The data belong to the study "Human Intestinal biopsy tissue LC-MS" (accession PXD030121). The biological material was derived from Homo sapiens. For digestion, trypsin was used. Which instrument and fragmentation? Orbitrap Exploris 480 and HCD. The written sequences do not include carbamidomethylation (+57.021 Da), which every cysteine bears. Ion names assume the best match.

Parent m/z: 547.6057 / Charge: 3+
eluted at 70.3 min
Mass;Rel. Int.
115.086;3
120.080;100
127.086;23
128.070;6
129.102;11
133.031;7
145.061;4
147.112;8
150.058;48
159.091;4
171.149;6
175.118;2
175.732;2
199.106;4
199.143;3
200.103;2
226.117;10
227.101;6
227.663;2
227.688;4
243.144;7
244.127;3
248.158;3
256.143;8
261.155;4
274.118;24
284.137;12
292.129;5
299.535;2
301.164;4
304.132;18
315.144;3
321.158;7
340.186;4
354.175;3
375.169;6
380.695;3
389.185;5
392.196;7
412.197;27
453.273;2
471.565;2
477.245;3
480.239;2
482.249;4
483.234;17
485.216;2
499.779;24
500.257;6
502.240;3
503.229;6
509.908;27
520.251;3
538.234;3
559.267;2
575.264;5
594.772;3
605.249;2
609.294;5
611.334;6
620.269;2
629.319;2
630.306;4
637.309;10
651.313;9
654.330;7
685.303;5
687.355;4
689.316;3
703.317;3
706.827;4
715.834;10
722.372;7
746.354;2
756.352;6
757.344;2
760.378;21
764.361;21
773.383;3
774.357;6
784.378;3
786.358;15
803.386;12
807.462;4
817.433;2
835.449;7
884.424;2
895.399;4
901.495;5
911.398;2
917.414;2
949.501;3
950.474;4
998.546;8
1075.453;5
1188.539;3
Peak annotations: no assignments
Leading candidate: unknown